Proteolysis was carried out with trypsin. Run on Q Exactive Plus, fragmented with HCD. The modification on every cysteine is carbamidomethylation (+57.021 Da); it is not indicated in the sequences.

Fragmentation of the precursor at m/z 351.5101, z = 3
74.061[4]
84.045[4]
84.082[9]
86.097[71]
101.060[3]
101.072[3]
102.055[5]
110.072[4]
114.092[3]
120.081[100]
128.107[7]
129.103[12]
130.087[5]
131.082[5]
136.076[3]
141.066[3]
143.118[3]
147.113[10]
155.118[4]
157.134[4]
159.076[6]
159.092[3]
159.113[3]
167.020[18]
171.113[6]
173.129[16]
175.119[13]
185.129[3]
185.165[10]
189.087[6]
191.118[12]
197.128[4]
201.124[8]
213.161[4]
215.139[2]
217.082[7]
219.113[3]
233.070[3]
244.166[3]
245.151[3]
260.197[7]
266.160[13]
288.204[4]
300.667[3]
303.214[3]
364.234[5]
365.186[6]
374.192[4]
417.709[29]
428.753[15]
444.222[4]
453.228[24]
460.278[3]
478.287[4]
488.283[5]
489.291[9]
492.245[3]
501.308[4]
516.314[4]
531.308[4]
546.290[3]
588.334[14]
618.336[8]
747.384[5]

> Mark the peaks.
175.119 -> y1 | 303.214 -> y2 | 489.291 -> y3 | 245.151 -> y3(2+) | 618.336 -> y4 | 747.384 -> y5 | 374.192 -> y5(2+) | 417.709 -> y6(2+) | 453.228 -> y7(2+) | 219.113 -> b2 | 300.667 -> y4-H2O(2+) | 365.186 -> y5-H2O(2+) | 444.222 -> y7-H2O(2+) | 191.118 -> a2 | 84.045 -> immonium E-H2O | 84.082 -> immonium K-NH3 | 102.055 -> immonium E | 120.081 -> immonium F | 159.092 -> immonium W

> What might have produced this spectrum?
FASEEWKR (99%)

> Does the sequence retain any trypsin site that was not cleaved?
1, C-terminal to K7.

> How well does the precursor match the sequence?
Calc. m/z 351.5102, error -0.2 ppm.

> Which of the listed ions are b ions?
b2.